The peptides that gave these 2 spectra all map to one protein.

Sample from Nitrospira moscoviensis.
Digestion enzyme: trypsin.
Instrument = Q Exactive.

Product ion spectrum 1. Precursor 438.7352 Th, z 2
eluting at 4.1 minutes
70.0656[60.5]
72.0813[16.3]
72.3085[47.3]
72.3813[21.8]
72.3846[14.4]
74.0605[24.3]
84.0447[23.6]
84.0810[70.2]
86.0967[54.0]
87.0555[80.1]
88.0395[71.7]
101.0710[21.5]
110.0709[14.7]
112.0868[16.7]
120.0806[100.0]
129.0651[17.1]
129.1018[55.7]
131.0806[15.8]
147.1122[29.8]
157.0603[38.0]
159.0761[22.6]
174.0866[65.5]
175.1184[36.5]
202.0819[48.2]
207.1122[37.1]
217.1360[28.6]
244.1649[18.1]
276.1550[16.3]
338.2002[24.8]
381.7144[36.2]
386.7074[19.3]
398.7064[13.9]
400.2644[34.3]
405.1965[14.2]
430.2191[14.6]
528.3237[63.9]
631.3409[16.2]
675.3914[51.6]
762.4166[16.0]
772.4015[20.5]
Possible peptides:
* NSFQRPK (0.99)
Interpreted peaks:
120.0806 imm. F
87.0555 a1
84.0810 imm. K-NH3
174.0866 a2
528.3237 y4
70.0656 imm. P
129.1018 y1-H2O
675.3914 y5
202.0819 b2
381.7144 y6++
400.2644 y3
147.1122 y1
338.2002 y5++
84.0447 imm. Q-NH3
101.0710 imm. Q
244.1649 y2
112.0868 imm. R-NH3
762.4166 y6
430.2191 prec-NH3++

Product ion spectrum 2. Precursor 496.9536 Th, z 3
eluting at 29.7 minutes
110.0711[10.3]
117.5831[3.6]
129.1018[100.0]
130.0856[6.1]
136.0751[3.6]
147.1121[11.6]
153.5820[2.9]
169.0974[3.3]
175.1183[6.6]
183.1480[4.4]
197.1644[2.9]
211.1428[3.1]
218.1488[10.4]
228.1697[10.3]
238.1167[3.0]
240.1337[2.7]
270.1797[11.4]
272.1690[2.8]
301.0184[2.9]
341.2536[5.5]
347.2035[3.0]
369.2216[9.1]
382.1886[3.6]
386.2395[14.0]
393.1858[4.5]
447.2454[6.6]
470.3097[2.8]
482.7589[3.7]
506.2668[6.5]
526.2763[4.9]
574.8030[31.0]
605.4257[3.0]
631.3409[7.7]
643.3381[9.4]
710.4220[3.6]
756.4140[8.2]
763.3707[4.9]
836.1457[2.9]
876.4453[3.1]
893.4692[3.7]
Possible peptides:
* VKLPSAHLEQPAAK (0.99)
Interpreted peaks:
129.1018 y1-H2O
574.8030 y11++
386.2395 y4
147.1121 y1
218.1488 y2
110.0711 imm. H
228.1697 b2
643.3381 y6
756.4140 y7
631.3409 y12++
447.2454 y8++
506.2668 internal-PSAHL
130.0856 y1-NH3
341.2536 b3
526.2763 y10++
393.1858 internal-PSAH
482.7589 y9++
893.4692 y8
169.0974 internal-PA
211.1428 b2-NH3
876.4453 y8-NH3
240.1337 internal-PAA

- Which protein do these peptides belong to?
  fructose-bisphosphate aldolase (fbaB, A0A0K2GFX6).

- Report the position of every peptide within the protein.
  VKLPSAHLEQPAAK (205-218), NSFQRPK (282-288).

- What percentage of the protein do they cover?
  Coverage = 21/307 residues = 7%.